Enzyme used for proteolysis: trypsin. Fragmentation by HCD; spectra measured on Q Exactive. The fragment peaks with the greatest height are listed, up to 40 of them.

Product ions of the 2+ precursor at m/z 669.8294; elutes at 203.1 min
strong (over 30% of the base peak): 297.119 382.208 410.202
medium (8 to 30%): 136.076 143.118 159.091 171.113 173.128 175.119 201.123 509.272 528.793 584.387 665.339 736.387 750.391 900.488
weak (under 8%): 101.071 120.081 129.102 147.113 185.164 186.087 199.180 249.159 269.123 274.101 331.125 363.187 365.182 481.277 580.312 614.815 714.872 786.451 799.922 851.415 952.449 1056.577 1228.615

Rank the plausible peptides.
SLWTDPYISEK (0.99)

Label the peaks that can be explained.
129.102 → y1-H2O
136.076 → imm. Y
147.113 → y1
159.091 → imm. W
173.128 → a2
201.123 → b2
363.187 → y3
736.387 → y6
851.415 → y7

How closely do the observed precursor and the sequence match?
From the calculated m/z, 669.8324, an error of -4.5 ppm follows.

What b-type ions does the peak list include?
b2.